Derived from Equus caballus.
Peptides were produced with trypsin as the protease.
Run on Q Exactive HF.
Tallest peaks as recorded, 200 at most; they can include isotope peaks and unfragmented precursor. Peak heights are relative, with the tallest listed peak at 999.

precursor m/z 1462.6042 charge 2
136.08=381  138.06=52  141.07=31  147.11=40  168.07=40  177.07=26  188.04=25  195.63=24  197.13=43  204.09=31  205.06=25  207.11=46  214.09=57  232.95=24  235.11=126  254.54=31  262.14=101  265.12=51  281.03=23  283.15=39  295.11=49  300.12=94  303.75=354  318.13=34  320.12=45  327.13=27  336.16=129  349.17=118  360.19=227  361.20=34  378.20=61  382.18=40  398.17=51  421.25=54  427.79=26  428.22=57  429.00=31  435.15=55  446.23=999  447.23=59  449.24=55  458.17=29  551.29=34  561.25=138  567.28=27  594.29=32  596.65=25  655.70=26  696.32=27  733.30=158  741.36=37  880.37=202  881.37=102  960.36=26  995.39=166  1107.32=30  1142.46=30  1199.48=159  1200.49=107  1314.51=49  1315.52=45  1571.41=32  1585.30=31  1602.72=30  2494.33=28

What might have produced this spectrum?
LTYAYFM(ox)GGEAGDAFDGFDFGDDPSDK
Assignment confidence: 0.99
Alternatives: n/a

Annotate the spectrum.
136.08 is imm(Y), 147.11 is y1, 177.07 is internal M(ox)G-CO, 197.13 is b2-H2O, 205.06 is internal M(ox)G, 207.11 is internal YA-CO, 235.11 is internal YA, 262.14 is y2, 265.12 is internal TY, 295.11 is internal FM(ox), 300.12 is internal DPS, 320.12 is internal FDG, 336.16 is internal TYA, 349.17 is y3, 360.19 is b3-H2O, 361.20 is b3-H2O M+1, 378.20 is b3, 382.18 is internal AYF, 398.17 is internal YAY, 421.25 is a4, 428.22 is y4-H2O, 435.15 is internal DGFD, 446.23 is y4, 447.23 is y4 M+1, 449.24 is b4, 458.17 is internal YFM(ox), 561.25 is y5, 594.29 is b5-H2O, 733.30 is y7, 741.36 is b6-H2O, 880.37 is y8, 881.37 is y8 M+1, 995.39 is y9, 1142.46 is y10, 1199.48 is y11, 1200.49 is y11 M+1, 1314.51 is y12, 1315.52 is y12 M+1

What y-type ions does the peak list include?
y1, y2, y3, y4, y5, y7, y8, y9, y10, y11 and y12.

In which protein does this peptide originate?
Fibrinogen gamma chain (FGG, F6W2Y1), residues 309 to 335.